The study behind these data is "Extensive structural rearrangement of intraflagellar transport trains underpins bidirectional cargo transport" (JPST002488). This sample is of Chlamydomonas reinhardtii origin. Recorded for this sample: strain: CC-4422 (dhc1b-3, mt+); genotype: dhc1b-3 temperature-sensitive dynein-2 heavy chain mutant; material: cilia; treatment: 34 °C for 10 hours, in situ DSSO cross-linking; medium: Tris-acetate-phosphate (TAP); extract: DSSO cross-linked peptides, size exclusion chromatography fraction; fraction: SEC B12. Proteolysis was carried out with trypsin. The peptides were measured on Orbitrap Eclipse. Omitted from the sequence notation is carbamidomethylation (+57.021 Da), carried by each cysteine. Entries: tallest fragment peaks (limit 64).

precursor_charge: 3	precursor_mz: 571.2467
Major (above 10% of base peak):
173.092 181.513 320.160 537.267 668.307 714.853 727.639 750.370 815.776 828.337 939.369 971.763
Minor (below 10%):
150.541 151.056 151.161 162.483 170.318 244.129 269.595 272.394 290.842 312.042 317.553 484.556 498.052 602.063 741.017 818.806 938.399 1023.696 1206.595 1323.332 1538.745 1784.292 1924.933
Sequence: TAFWSYQCMFENK
Estimated probability: 90%
Competing matches: nothing close
Chemical formula: C78H106N18O22S2 | Explained intensity: 23% | Bonds covered: 5 of 12 | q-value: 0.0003 | From protein: Uncharacterized protein (CHLRE_13g576850v5, A0A2K3D025) | Organism: Chlamydomonas reinhardtii | Order not shown by the fragments: T1-A2, W4-Q7, F10-K13
Ions assigned: 537.267 y4+; 668.307 y5+; 828.337 y6+; 173.092 b2+; 320.160 b3+; 244.129 y2-NH3+; 939.369 y7-NH3+